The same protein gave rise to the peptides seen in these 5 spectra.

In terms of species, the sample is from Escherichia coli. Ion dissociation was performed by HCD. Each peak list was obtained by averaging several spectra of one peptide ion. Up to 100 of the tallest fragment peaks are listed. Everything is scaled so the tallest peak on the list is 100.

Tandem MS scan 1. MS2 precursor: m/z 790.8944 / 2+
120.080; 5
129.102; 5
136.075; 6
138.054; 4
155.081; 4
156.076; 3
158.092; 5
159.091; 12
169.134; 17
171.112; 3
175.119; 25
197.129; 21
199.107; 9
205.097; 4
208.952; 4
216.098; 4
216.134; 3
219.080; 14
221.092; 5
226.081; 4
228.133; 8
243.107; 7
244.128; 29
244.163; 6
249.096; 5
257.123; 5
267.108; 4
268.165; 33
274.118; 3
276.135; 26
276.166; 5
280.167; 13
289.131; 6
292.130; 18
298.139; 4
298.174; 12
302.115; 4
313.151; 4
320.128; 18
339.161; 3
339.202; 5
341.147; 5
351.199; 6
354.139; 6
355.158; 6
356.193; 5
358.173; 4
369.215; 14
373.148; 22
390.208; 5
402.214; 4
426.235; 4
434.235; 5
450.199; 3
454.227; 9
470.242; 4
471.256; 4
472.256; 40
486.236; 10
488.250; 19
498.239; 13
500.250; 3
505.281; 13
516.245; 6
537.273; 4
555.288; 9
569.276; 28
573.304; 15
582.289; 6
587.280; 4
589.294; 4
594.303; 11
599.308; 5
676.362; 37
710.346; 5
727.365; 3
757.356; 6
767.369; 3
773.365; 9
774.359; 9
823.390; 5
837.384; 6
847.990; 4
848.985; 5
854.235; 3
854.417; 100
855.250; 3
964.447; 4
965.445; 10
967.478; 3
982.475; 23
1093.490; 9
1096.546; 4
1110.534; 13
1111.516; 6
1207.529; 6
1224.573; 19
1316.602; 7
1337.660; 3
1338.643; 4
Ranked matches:
1. SGVLNQQPYGFNTR, probability 99%
Peak labels: 175.119 [y(1)], 276.166 [y(2)], 390.208 [y(3)], 537.273 [y(4)], 594.303 [y(5)], 757.356 [y(6)], 854.417 [y(7)], 982.475 [y(8)], 1110.534 [y(9)], 1224.573 [y(10)], 1337.660 [y(11)], 244.128 [b(3)], 471.256 [b(5)], 599.308 [b(6)], 727.365 [b(7)], 158.092 [y(1)-17], 837.384 [y(7)-17], 964.447 [y(8)-18], 965.445 [y(8)-17], 1093.490 [y(9)-17], 1207.529 [y(10)-17], 339.202 [b(4)-18], 454.227 [b(5)-17], 582.289 [b(6)-17], 710.346 [b(7)-17], 216.134 [a(3)], 356.193 [LNQ internal], 120.080 [imm F], 136.075 [imm Y], 1338.643 [y(11) 13C]

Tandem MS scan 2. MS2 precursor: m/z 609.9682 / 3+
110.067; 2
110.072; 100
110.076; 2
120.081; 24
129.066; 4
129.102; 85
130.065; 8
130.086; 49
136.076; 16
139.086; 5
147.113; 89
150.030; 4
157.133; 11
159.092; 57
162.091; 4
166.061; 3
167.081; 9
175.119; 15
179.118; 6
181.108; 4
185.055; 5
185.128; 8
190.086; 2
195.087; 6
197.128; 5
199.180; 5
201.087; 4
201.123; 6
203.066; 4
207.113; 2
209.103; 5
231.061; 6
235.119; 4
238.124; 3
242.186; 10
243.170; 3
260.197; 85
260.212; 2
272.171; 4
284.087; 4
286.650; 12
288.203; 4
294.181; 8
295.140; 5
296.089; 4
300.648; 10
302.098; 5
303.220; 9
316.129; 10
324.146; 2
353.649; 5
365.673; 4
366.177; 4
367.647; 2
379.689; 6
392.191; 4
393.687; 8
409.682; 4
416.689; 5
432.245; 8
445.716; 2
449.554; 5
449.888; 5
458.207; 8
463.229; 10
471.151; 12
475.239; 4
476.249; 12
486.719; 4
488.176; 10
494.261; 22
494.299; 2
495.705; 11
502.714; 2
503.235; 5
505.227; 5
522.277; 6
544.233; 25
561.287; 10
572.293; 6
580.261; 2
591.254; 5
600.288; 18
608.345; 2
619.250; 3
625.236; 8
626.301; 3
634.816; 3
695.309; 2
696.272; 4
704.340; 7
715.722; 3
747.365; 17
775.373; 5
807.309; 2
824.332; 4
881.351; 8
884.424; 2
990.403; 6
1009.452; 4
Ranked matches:
1. TIH(ph)KKGQAHWEGDIK, probability 99%
Peak labels: 147.113 [y(1)], 260.197 [y(2)], 432.245 [y(4)], 561.287 [y(5)], 747.365 [y(6)], 884.424 [y(7)], 634.816 [y(11)^2+], 129.102 [y(1)-18], 130.086 [y(1)-17], 242.186 [y(2)-18], 243.170 [y(2)-17], 365.673 [y(6)-17^2+], 197.128 [b(2)-18], 181.108 [AH-28 internal], 209.103 [AH internal], 284.087 [EGD-18 internal], 302.098 [EGD internal], 316.129 [WE internal], 324.146 [HW internal], 488.176 [WEGD internal], 110.072 [imm H], 159.092 [imm W]

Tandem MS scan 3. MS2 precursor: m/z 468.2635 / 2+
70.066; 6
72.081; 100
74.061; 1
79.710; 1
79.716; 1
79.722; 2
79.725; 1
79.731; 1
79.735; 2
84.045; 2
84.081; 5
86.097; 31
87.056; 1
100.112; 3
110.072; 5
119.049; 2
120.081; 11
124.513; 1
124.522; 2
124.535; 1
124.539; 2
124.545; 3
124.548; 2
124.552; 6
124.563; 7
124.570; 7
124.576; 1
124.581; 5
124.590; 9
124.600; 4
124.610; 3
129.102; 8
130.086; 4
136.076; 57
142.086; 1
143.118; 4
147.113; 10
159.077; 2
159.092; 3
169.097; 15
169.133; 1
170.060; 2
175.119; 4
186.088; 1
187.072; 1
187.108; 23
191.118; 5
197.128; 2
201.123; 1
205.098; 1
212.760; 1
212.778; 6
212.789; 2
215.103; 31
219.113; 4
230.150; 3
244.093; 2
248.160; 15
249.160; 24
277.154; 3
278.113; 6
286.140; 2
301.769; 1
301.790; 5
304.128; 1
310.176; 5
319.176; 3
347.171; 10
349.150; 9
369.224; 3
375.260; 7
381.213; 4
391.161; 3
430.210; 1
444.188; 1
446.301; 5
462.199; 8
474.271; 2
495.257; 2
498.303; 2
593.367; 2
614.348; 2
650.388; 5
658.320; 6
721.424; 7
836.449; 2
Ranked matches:
1. VDAGFAI(me)TK, probability 99%
Peak labels: 147.113 [y(1)], 248.160 [y(2)], 375.260 [y(3)], 446.301 [y(4)], 593.367 [y(5)], 650.388 [y(6)], 721.424 [y(7)], 836.449 [y(8)], 215.103 [b(2)], 286.140 [b(3)], 129.102 [y(1)-18], 130.086 [y(1)-17], 230.150 [y(2)-18], 187.108 [a(2)], 159.077 [DA-28 internal], 187.072 [DA internal], 191.118 [FA-28 internal], 205.098 [GF internal], 219.113 [FA internal], 244.093 [DAG internal], 347.171 [AGFA internal], 391.161 [DAGF internal], 72.081 [imm V], 74.061 [imm T], 84.081 [imm K-17], 86.097 [imm L/I], 120.081 [imm F]

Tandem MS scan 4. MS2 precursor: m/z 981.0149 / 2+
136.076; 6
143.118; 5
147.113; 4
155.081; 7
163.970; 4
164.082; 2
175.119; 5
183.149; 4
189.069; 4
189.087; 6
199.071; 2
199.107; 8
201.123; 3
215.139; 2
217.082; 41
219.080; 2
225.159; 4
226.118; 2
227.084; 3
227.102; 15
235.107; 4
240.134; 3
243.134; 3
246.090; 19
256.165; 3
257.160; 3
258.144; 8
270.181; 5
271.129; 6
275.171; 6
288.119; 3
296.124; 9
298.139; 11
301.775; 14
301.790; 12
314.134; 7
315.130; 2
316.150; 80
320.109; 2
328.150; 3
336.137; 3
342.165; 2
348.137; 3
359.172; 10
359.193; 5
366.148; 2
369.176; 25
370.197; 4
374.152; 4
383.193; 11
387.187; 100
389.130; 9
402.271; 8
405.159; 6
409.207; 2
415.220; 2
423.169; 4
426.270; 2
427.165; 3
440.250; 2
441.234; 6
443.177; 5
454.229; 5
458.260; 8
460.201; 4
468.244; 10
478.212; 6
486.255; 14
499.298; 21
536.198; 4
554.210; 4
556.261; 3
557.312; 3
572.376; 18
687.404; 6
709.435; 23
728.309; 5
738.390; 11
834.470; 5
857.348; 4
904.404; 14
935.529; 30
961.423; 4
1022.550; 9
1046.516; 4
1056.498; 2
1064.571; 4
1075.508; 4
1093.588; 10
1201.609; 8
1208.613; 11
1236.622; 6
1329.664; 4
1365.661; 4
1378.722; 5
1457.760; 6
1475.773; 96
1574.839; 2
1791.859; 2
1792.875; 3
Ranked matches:
1. SEVAVPGIDASTFDGII(me)QK, probability 99%
Peak labels: 147.113 [y(1)], 275.171 [y(2)], 402.271 [y(3)], 572.376 [y(5)], 687.404 [y(6)], 834.470 [y(7)], 1022.550 [y(9)], 1093.588 [y(10)], 1208.613 [y(11)], 1378.722 [y(13)], 1475.773 [y(14)], 738.390 [y(14)^2+], 1574.839 [y(15)], 217.082 [b(2)], 316.150 [b(3)], 387.187 [b(4)], 486.255 [b(5)], 257.160 [y(2)-18], 258.144 [y(2)-17], 1457.760 [y(14)-18], 199.071 [b(2)-18], 298.139 [b(3)-18], 369.176 [b(4)-18], 468.244 [b(5)-18], 189.087 [a(2)], 359.193 [a(4)], 458.260 [a(5)], 155.081 [PG internal], 256.165 [I(me)Q internal], 270.181 [VAV internal], 383.193 [PGID internal], 426.270 [GII(me)Q internal], 454.229 [PGIDA internal]

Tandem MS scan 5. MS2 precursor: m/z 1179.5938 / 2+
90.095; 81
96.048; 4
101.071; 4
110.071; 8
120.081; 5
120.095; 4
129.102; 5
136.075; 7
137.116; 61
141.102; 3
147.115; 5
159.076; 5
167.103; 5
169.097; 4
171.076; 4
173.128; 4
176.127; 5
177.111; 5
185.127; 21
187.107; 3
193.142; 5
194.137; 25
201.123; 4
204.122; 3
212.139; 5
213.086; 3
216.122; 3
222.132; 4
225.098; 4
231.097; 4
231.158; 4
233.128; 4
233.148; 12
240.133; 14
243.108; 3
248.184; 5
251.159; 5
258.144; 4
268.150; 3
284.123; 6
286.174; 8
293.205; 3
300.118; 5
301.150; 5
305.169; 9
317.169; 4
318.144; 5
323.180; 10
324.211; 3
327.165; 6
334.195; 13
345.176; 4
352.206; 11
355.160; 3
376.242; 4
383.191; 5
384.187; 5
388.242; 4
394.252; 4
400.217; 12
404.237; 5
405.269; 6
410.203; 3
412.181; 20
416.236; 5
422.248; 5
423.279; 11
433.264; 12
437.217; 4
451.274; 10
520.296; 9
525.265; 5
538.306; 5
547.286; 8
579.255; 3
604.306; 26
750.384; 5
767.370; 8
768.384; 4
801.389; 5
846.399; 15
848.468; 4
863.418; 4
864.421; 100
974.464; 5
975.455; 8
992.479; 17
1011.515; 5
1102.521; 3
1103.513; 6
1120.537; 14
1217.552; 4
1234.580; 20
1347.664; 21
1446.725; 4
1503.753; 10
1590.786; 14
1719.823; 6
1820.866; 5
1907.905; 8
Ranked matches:
1. GK(+8)GTVSTESGVLNQQPYGFNTR(+10), probability 99%
Peak labels: 185.127 [y(1)], 286.174 [y(2)], 400.217 [y(3)], 547.286 [y(4)], 604.306 [y(5)], 767.370 [y(6)], 864.421 [y(7)], 992.479 [y(8)], 1120.537 [y(9)], 1234.580 [y(10)], 1347.664 [y(11)], 1446.725 [y(12)], 1503.753 [y(13)], 1590.786 [y(14)], 1719.823 [y(15)], 1820.866 [y(16)], 1907.905 [y(17)], 194.137 [b(2)], 251.159 [b(3)], 352.206 [b(4)], 451.274 [b(5)], 538.306 [b(6)], 1011.515 [b(11)], 383.191 [y(3)-17], 974.464 [y(8)-18], 975.455 [y(8)-17], 1102.521 [y(9)-18], 1103.513 [y(9)-17], 1217.552 [y(10)-17], 176.127 [b(2)-18], 177.111 [b(2)-17], 233.148 [b(3)-18], 334.195 [b(4)-18], 433.264 [b(5)-18], 520.296 [b(6)-18], 750.384 [b(8)-18], 324.211 [a(4)], 423.279 [a(5)], 159.076 [GT internal], 169.097 [VS-18 internal], 173.128 [TV-28 internal], 187.107 [VS internal], 201.123 [TV internal], 213.086 [TE-18 internal], 231.097 [TE internal], 240.133 [GTV-18 internal], 243.108 [NQ internal], 258.144 [GTV internal], 318.144 [PYG internal], 345.176 [GTVS internal], 394.252 [K(+8)GTV internal], 579.255 [PYGFN internal], 101.071 [imm Q], 120.081 [imm F], 136.075 [imm Y], 768.384 [y(6) 13C]

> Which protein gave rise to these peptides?
Peroxiredoxin OsmC (osmC, P0C0L2).

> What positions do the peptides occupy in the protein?
TIHKKGQAHWEGDIK (2-16), GKGTVSTESGVLNQQPYGFNTR (18-39), SGVLNQQPYGFNTR (26-39), VDAGFAITK (89-97), SEVAVPGIDASTFDGIIQK (102-120).

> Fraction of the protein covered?
45% coverage, from 65 of 143 residues.